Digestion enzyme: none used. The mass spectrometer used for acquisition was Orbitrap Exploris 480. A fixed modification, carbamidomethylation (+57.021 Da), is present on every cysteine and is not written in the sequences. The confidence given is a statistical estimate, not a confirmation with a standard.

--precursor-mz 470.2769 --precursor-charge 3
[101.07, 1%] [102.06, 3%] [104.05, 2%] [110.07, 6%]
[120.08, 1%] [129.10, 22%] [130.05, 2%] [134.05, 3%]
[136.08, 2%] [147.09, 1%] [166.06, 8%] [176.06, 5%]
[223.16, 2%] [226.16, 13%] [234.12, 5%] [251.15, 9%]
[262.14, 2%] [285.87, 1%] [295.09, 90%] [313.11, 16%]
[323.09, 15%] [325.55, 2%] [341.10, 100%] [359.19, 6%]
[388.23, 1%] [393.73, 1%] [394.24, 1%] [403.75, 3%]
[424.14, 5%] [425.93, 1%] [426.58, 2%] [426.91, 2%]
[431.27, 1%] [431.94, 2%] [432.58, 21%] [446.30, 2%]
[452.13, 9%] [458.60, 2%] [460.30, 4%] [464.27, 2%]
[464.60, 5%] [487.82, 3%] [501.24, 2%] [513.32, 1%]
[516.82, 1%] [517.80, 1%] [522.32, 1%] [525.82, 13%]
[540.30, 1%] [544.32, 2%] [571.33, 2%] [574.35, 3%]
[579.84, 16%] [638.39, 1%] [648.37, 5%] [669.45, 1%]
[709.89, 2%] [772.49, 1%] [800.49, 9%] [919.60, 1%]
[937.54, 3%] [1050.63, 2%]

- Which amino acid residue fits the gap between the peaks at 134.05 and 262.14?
  Spacing 128.09 -> lysine (K), residue mass 128.09.

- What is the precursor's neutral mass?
  By the relation M = (m/z − 1.00728) × 3, M is 1407.809 Da.

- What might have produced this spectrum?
  IHAKRVTIMPKD, 99%

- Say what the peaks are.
  - 432.58: y11+++
- 579.84: y10++
- 525.82: b9++
- 251.15: b2
- 110.07: immonium H
- 359.19: y3
- 648.37: y11++
- 464.60: precursor-NH3+++
- 460.30: b8++
- 574.35: b10++
- 134.05: y1
- 403.75: b7++
- 104.05: immonium M
- 1050.63: b9
- 223.16: a2
- 571.33: y10-NH3++
- 262.14: y2
- 544.32: y9++
- 464.27: precursor-H2O+++
- 516.82: b9-H2O++
- 919.60: b8
- 638.39: b11++